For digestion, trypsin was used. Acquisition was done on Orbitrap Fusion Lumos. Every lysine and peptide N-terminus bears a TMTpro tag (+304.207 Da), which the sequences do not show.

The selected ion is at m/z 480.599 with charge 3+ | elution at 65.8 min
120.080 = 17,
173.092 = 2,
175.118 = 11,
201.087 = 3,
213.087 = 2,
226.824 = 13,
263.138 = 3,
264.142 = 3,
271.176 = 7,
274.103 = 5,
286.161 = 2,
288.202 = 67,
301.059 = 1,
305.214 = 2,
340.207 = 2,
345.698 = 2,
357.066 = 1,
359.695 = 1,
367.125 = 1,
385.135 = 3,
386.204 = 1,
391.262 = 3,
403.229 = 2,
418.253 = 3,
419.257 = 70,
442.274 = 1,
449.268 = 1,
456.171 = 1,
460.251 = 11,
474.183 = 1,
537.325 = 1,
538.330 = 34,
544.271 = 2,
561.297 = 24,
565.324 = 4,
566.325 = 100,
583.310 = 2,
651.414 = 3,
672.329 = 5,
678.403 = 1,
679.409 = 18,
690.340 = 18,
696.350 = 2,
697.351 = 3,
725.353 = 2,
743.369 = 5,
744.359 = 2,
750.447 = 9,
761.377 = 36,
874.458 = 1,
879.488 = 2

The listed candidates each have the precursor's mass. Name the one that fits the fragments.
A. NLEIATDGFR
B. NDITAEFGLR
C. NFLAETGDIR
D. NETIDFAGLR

The peptide is NFLAETGDIR (C). Ion matches (b and y): 2 for A, 3 for B, 13 for C and 3 for D.

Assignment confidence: 0.99
Fragment matches:
ion	m/z
imm(F)	120.080
int AE-CO	173.092
y1	175.118
int AE	201.087
y2-NH3	271.176
int TGD	274.103
y2	288.202
intact tag	305.214
y3-NH3	386.204
a1	391.262
y3	403.229
b1	419.257
y4	460.251
a2	538.330
y5-NH3	544.271
y5	561.297
b2	566.325
a3	651.414
y6-H2O	672.329
b3	679.409
y6	690.340
y7-H2O	743.369
b4	750.447
y7	761.377
y8	874.458
b5	879.488